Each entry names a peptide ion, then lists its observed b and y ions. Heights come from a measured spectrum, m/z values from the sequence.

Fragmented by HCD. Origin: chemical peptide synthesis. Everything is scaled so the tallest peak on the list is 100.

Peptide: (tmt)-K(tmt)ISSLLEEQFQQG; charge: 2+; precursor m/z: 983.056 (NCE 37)
peak_mz:204.098 relInt:24 assignment:y2
peak_mz:332.156 relInt:6 assignment:y3
peak_mz:479.225 relInt:2 assignment:y4
peak_mz:550.876 relInt:80 assignment:b6^2
peak_mz:587.428 relInt:58 assignment:b1
peak_mz:615.397 relInt:100 assignment:b7^2
peak_mz:679.918 relInt:80 assignment:b8^2
peak_mz:700.512 relInt:20 assignment:b2
peak_mz:743.948 relInt:48 assignment:b9^2
peak_mz:787.544 relInt:13 assignment:b3
peak_mz:817.482 relInt:5 assignment:b10^2
peak_mz:874.576 relInt:24 assignment:b4
peak_mz:881.511 relInt:2 assignment:b11^2
peak_mz:987.660 relInt:29 assignment:b5
peak_mz:1100.744 relInt:19 assignment:b6
peak_mz:1229.787 relInt:21 assignment:b7
peak_mz:1358.830 relInt:15 assignment:b8
peak_mz:1486.888 relInt:4 assignment:b9

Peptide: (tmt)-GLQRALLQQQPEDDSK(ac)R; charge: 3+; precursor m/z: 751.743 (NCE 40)
peak_mz:175.119 relInt:60 assignment:y1
peak_mz:287.192 relInt:8 assignment:b1
peak_mz:342.721 relInt:17 assignment:b4^2
peak_mz:345.224 relInt:8 assignment:y2
peak_mz:378.240 relInt:7 assignment:b5^2
peak_mz:400.276 relInt:19 assignment:b2
peak_mz:432.257 relInt:100 assignment:y3
peak_mz:434.782 relInt:15 assignment:b6^2
peak_mz:491.324 relInt:7 assignment:b7^2
peak_mz:528.334 relInt:13 assignment:b3
peak_mz:547.283 relInt:53 assignment:y4
peak_mz:555.353 relInt:28 assignment:b8^2
peak_mz:619.383 relInt:23 assignment:b9^2
peak_mz:662.310 relInt:19 assignment:y5
peak_mz:683.412 relInt:19 assignment:b10^2
peak_mz:684.435 relInt:6 assignment:b4
peak_mz:791.353 relInt:10 assignment:y6
peak_mz:868.557 relInt:10 assignment:b6
peak_mz:888.406 relInt:56 assignment:y7
peak_mz:911.486 relInt:5 assignment:b14^2
peak_mz:981.641 relInt:10 assignment:b7
peak_mz:1109.699 relInt:7 assignment:b8
peak_mz:1237.758 relInt:6 assignment:b9

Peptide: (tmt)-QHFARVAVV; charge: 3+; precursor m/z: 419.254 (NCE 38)
peak_mz:118.086 relInt:26 assignment:y1
peak_mz:120.081 relInt:46 assignment:immonium F
peak_mz:217.155 relInt:4 assignment:y2
peak_mz:248.147 relInt:13 assignment:b2^2
peak_mz:321.682 relInt:7 assignment:b3^2
peak_mz:357.200 relInt:5 assignment:b4^2
peak_mz:358.229 relInt:64 assignment:b1
peak_mz:435.251 relInt:100 assignment:b5^2
peak_mz:484.785 relInt:42 assignment:b6^2
peak_mz:495.288 relInt:36 assignment:b2
peak_mz:520.304 relInt:56 assignment:b7^2
peak_mz:543.361 relInt:3 assignment:y5
peak_mz:569.838 relInt:3 assignment:b8^2
peak_mz:614.398 relInt:21 assignment:y6
peak_mz:642.356 relInt:4 assignment:b3
peak_mz:713.393 relInt:4 assignment:b4
peak_mz:761.467 relInt:18 assignment:y7
peak_mz:1039.600 relInt:2 assignment:b7

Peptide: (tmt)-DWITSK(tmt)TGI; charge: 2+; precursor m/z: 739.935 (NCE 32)
peak_mz:290.171 relInt:1 assignment:y3
peak_mz:345.197 relInt:100 assignment:b1
peak_mz:531.276 relInt:45 assignment:b2
peak_mz:595.353 relInt:63 assignment:b6^2
peak_mz:644.361 relInt:47 assignment:b3
peak_mz:645.877 relInt:50 assignment:b7^2
peak_mz:647.429 relInt:12 assignment:y4
peak_mz:674.387 relInt:38 assignment:b8^2
peak_mz:734.461 relInt:25 assignment:y5
peak_mz:745.408 relInt:18 assignment:b4
peak_mz:832.440 relInt:6 assignment:b5
peak_mz:835.509 relInt:51 assignment:y6
peak_mz:948.593 relInt:19 assignment:y7
peak_mz:1134.672 relInt:26 assignment:y8

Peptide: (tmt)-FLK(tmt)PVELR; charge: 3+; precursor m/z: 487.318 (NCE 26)
peak_mz:175.119 relInt:7 assignment:y1
peak_mz:288.203 relInt:52 assignment:y2
peak_mz:377.239 relInt:2 assignment:b1
peak_mz:424.294 relInt:10 assignment:b3^2
peak_mz:485.816 relInt:2 assignment:y6^2
peak_mz:522.354 relInt:5 assignment:b5^2
peak_mz:542.358 relInt:3 assignment:y7^2
peak_mz:586.876 relInt:100 assignment:b6^2
peak_mz:613.367 relInt:3 assignment:y5
peak_mz:643.418 relInt:13 assignment:b7^2

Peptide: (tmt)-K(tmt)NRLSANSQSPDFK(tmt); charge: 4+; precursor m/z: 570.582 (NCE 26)
peak_mz:262.176 relInt:1 assignment:y2^2
peak_mz:368.216 relInt:78 assignment:y4^2
peak_mz:376.276 relInt:13 assignment:y1
peak_mz:411.732 relInt:19 assignment:y5^2
peak_mz:443.938 relInt:2 assignment:b8^3
peak_mz:486.624 relInt:39 assignment:b9^3
peak_mz:515.635 relInt:100 assignment:b10^3
peak_mz:523.344 relInt:23 assignment:y2
peak_mz:586.328 relInt:16 assignment:b12^3
peak_mz:621.888 relInt:4 assignment:b7^2
peak_mz:635.351 relInt:3 assignment:b13^3
peak_mz:638.371 relInt:17 assignment:y3
peak_mz:665.404 relInt:7 assignment:b8^2
peak_mz:729.433 relInt:39 assignment:b9^2
peak_mz:735.424 relInt:53 assignment:y4
peak_mz:772.949 relInt:76 assignment:b10^2
peak_mz:822.456 relInt:11 assignment:y5
peak_mz:878.989 relInt:5 assignment:b12^2

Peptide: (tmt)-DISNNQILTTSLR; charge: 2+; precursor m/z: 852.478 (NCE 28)
peak_mz:175.119 relInt:51 assignment:y1
peak_mz:288.203 relInt:9 assignment:y2
peak_mz:345.197 relInt:100 assignment:b1
peak_mz:375.235 relInt:15 assignment:y3
peak_mz:458.281 relInt:67 assignment:b2
peak_mz:476.283 relInt:11 assignment:y4
peak_mz:545.313 relInt:21 assignment:b3
peak_mz:577.330 relInt:31 assignment:y5
peak_mz:659.356 relInt:24 assignment:b4
peak_mz:690.414 relInt:41 assignment:y6
peak_mz:773.399 relInt:16 assignment:b5
peak_mz:803.499 relInt:17 assignment:y7
peak_mz:901.458 relInt:45 assignment:b6
peak_mz:931.557 relInt:15 assignment:y8
peak_mz:1014.542 relInt:57 assignment:b7
peak_mz:1045.600 relInt:15 assignment:y9
peak_mz:1127.626 relInt:37 assignment:b8
peak_mz:1159.643 relInt:19 assignment:y10
peak_mz:1228.673 relInt:13 assignment:b9
peak_mz:1246.675 relInt:65 assignment:y11
peak_mz:1329.721 relInt:8 assignment:b10
peak_mz:1359.759 relInt:44 assignment:y12
peak_mz:1529.837 relInt:5 assignment:b12

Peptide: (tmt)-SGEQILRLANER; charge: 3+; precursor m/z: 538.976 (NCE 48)
peak_mz:175.119 relInt:100 assignment:y1
peak_mz:304.162 relInt:9 assignment:y2
peak_mz:317.202 relInt:15 assignment:b1
peak_mz:374.224 relInt:35 assignment:b2
peak_mz:379.717 relInt:1 assignment:y6^2
peak_mz:418.204 relInt:8 assignment:y3
peak_mz:436.259 relInt:2 assignment:y7^2
peak_mz:489.242 relInt:25 assignment:y4
peak_mz:492.801 relInt:3 assignment:y8^2
peak_mz:503.266 relInt:82 assignment:b3
peak_mz:507.301 relInt:15 assignment:b7^2
peak_mz:556.830 relInt:6 assignment:y9^2
peak_mz:563.843 relInt:3 assignment:b8^2
peak_mz:599.361 relInt:4 assignment:b9^2
peak_mz:602.326 relInt:31 assignment:y5
peak_mz:621.352 relInt:1 assignment:y10^2
peak_mz:631.325 relInt:61 assignment:b4
peak_mz:649.862 relInt:2 assignment:y11^2
peak_mz:656.383 relInt:4 assignment:b10^2
peak_mz:720.904 relInt:3 assignment:b11^2
peak_mz:744.409 relInt:13 assignment:b5
peak_mz:857.493 relInt:3 assignment:b6

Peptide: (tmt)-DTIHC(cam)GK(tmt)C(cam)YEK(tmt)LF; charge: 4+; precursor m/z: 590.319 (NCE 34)
peak_mz:166.086 relInt:10 assignment:y1
peak_mz:279.170 relInt:2 assignment:y2
peak_mz:345.197 relInt:23 assignment:b1
peak_mz:348.698 relInt:29 assignment:b4^2
peak_mz:424.237 relInt:11 assignment:b7^3
peak_mz:428.713 relInt:7 assignment:b5^2
peak_mz:446.245 relInt:45 assignment:b2
peak_mz:457.224 relInt:5 assignment:b6^2
peak_mz:477.581 relInt:6 assignment:b8^3
peak_mz:531.935 relInt:5 assignment:b9^3
peak_mz:559.329 relInt:100 assignment:b3
peak_mz:574.950 relInt:19 assignment:b10^3
peak_mz:600.649 relInt:14 assignment:y10^3
peak_mz:635.853 relInt:6 assignment:b7^2
peak_mz:636.428 relInt:15 assignment:y3
peak_mz:694.036 relInt:5 assignment:b11^3
peak_mz:696.388 relInt:20 assignment:b4
peak_mz:723.415 relInt:8 assignment:y7^2
peak_mz:751.926 relInt:42 assignment:y8^2
peak_mz:765.471 relInt:13 assignment:y4
peak_mz:831.941 relInt:60 assignment:y9^2
peak_mz:900.471 relInt:3 assignment:y10^2
peak_mz:928.534 relInt:9 assignment:y5
peak_mz:1088.565 relInt:6 assignment:y6

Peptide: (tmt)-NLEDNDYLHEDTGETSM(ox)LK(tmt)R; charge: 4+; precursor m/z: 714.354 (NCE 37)
peak_mz:175.119 relInt:16 assignment:y1
peak_mz:344.213 relInt:10 assignment:b1
peak_mz:457.297 relInt:17 assignment:b2
peak_mz:490.792 relInt:12 assignment:y6^2
peak_mz:550.277 relInt:35 assignment:y12^3
peak_mz:555.313 relInt:4 assignment:y7^2
peak_mz:583.824 relInt:4 assignment:y8^2
peak_mz:586.340 relInt:26 assignment:b3
peak_mz:587.972 relInt:3 assignment:y13^3
peak_mz:634.348 relInt:21 assignment:y9^2
peak_mz:672.325 relInt:11 assignment:b9^2
peak_mz:691.861 relInt:23 assignment:y10^2
peak_mz:701.367 relInt:33 assignment:b4
peak_mz:736.846 relInt:8 assignment:b10^2
peak_mz:756.382 relInt:38 assignment:y11^2
peak_mz:794.360 relInt:11 assignment:b11^2
peak_mz:815.410 relInt:9 assignment:b5
peak_mz:824.912 relInt:31 assignment:y12^2
peak_mz:844.884 relInt:3 assignment:b12^2
peak_mz:881.454 relInt:7 assignment:y13^2
peak_mz:930.437 relInt:100 assignment:b6
peak_mz:937.916 relInt:5 assignment:b14^2
peak_mz:980.576 relInt:4 assignment:y6
peak_mz:1093.500 relInt:43 assignment:b7
peak_mz:1109.619 relInt:4 assignment:y7
peak_mz:1206.584 relInt:30 assignment:b8